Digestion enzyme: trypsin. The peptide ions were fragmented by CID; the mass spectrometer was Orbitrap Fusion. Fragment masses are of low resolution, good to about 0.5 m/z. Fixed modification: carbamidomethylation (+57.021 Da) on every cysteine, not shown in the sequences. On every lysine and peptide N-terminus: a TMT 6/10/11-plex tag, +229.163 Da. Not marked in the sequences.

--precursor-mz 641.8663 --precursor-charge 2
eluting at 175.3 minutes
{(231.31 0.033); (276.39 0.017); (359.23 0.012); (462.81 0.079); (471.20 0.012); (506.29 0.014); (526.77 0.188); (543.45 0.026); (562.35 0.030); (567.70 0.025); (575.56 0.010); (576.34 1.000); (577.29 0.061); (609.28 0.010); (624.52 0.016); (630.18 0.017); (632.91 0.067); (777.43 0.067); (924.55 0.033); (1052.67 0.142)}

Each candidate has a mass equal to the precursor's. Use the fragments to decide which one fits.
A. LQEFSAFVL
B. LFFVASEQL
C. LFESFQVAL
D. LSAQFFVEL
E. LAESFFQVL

E - LAESFFQVL. Matched b and y ions: 3 for A, 0 for B, 1 for C, 0 for D and 8 for E.

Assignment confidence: 99%
Assignments: y(2) (231.31) | y(3) (359.23) | b(3) (543.45) | precursor-H2O²⁺ (632.91) | b(5) (777.43) | b(6) (924.55) | b(7) (1052.67)